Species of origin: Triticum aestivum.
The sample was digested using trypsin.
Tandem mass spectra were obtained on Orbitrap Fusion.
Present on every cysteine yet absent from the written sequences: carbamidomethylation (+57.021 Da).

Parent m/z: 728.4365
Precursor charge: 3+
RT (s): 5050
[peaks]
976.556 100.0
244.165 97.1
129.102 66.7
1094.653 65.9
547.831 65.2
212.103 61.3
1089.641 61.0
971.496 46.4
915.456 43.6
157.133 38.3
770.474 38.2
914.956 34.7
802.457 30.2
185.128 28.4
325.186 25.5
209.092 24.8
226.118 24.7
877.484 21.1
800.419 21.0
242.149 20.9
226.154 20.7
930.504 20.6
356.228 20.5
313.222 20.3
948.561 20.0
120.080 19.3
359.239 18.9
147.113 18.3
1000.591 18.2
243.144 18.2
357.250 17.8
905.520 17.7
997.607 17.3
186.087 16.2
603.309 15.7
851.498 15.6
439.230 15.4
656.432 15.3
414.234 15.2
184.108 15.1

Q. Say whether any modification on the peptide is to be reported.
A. None to report.

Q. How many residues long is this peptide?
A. Length: 22 residues.

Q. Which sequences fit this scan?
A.
1. LAGVTIAHGGVIPNINSVLLPK | 99%

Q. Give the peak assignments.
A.
147.11	y1
244.17	y2
357.25	y3
656.43	y6
770.47	y7
997.61	y9
1094.65	y10
547.83	y10^2+
185.13	b2
242.15	b3
877.48	b10
976.56	b11
1089.64	b12
129.10	y1-18
226.15	y2-18
802.46	b9-18
905.52	b19-17^2+
157.13	a2
948.56	a11
184.11	PN-28 internal
212.10	PN internal
325.19	IPN internal
414.23	INSV internal
439.23	PNIN internal

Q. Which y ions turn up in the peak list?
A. y1, y2, y3, y6, y7, y9 and y10.